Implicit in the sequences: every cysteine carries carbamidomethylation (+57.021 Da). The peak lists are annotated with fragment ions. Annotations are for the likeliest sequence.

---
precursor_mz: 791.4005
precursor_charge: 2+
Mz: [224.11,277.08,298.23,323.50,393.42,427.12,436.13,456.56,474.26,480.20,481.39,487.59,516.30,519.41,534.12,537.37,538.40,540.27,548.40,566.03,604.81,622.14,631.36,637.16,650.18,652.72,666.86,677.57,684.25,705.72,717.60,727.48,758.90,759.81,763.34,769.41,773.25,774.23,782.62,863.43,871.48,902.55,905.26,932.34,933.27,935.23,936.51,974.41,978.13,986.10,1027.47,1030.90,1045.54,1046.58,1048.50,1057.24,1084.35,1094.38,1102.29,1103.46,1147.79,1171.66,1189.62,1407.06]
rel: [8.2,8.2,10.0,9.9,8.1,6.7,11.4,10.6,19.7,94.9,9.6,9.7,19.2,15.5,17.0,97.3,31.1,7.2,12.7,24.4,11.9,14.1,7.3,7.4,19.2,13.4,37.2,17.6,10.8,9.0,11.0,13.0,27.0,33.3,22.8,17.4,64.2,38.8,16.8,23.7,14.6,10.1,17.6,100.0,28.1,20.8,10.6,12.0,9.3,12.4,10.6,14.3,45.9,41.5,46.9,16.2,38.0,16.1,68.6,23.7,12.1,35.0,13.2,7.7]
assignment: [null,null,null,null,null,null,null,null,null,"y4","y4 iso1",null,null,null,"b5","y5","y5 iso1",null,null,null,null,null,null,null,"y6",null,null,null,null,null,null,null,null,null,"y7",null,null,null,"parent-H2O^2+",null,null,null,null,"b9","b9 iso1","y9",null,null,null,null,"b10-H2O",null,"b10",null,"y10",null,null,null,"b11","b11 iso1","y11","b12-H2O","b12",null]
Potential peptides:
- (ac)-ASFSVLGDILGSAM(ox)R (prob. 0.90)
Elemental formula: C68H112N18O23S | Calculated mass: 1580.7868 Da | Matched intensity: 48% | Bond coverage: 8 of 14 | Source protein: Alpha-2-macroglobulin (A2M, Q7SIH1) | Position in protein: 983-997 | Neutral mass: 1580.786 Da

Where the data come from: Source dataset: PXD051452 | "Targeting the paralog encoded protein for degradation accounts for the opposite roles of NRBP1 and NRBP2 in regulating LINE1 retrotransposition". Sample organism: Homo sapiens. Sample details: strain: MCF-7; material: cells; extract: immunoprecipitate, in-gel trypsin digest. Cleavage enzyme: trypsin. Fragment m/z values are accurate only to about 0.5.